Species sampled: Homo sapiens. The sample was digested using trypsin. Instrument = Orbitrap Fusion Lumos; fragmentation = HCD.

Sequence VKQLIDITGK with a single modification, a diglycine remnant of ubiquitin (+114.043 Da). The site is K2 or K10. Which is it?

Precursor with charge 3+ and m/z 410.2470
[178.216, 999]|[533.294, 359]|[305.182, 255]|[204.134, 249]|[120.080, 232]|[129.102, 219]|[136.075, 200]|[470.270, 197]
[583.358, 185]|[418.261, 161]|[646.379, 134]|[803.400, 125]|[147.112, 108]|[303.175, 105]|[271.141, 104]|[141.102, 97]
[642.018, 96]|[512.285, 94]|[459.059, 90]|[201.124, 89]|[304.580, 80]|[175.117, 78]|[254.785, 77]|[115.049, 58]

Modified at K2: VK[GG]QLIDITGK. The assignment to K2 agrees with y2 at 204.134, y3 at 305.182 and y5 at 533.294, while the assignment to K10 does not.

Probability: 0.99
Ion assignments: 129.102 = y1-H2O, 147.112 = y1, 201.124 = y4-NH3^2+, 204.134 = y2, 305.182 = y3, 418.261 = y4, 470.270 = b3, 533.294 = y5, 583.358 = b4, 646.379 = y6